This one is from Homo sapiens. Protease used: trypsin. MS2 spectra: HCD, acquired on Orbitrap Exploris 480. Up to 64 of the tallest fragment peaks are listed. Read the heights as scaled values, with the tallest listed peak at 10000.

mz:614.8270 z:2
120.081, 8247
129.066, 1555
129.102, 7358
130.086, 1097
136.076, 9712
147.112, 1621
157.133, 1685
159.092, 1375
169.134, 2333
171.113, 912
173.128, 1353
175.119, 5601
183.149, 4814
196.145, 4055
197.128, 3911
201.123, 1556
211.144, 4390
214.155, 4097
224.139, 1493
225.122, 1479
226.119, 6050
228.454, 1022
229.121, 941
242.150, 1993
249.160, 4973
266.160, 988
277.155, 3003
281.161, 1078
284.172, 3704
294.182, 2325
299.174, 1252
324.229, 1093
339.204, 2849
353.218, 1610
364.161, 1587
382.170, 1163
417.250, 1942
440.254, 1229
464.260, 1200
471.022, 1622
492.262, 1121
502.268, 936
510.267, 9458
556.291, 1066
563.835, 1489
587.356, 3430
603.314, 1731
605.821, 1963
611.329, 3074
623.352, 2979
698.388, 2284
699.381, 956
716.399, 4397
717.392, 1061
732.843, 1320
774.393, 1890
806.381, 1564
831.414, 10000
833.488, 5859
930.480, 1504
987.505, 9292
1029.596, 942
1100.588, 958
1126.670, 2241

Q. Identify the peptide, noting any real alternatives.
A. QLGVGYFAFAR
Posterior probability: 0.99

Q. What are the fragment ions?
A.
120.081 imm F
136.076 imm Y
175.119 y1
214.155 a2
224.139 b2-H2O
225.122 b2-NH3
242.150 b2
281.161 b3-H2O
299.174 b3
464.260 y4
605.821 precursor-H2O++
611.329 y5
774.393 y6
831.414 y7
930.480 y8
987.505 y9
1100.588 y10